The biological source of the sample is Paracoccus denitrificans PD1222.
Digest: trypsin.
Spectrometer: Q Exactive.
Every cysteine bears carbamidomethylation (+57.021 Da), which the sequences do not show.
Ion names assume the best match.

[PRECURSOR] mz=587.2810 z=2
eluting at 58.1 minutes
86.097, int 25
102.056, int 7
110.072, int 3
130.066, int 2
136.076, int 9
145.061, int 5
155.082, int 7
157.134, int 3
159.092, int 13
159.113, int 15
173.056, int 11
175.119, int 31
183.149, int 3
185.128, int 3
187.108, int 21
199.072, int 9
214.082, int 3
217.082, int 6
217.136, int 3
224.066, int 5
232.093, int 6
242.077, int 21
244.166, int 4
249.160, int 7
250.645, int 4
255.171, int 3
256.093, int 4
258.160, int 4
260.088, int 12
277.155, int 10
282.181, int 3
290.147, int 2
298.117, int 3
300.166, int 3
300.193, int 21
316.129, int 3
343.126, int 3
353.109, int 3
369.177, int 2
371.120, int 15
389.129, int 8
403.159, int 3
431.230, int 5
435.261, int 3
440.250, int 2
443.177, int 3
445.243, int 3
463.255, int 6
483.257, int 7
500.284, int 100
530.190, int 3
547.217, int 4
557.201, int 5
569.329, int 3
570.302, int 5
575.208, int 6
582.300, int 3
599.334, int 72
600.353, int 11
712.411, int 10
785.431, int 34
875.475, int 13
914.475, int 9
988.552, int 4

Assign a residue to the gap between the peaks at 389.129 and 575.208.
The gap comes to 186.079. The residue that fits is tryptophan (W), residue mass 186.079.

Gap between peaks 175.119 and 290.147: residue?
Between the peaks lies a gap of 115.028, matching aspartate (D), for which the residue mass is 115.027.

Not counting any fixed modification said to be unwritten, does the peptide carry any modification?
None to report.

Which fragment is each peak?
y1 +R (175.119); y2 +D (290.147); y4 +PI (500.284); y6 +WV (785.431); y7 +E (914.475); b2 +DG (173.056); b3 +S (260.088); b4 +E (389.129); b5 +W (575.208); y4-NH3 (483.257); b3-H2O (242.077); b4-H2O (371.120); b5-H2O (557.201); a2 (145.061); a3 (232.093); a5 (547.217); int(SE-H2O) (199.072); int(SE) (217.082); int(EW-H2O) (298.117); int(EW) (316.129); int(SEW) (403.159); immonium L/I (86.097); immonium E (102.056); immonium W (159.092)

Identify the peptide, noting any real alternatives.
  DGSEWVPIDR | 99%
Probably co-isolated: SVLYIPAANAR/2 at m/z 587.83, with b2 (187.108); b3 (300.193); b4 (463.255); y7 (712.411); y8 (875.475)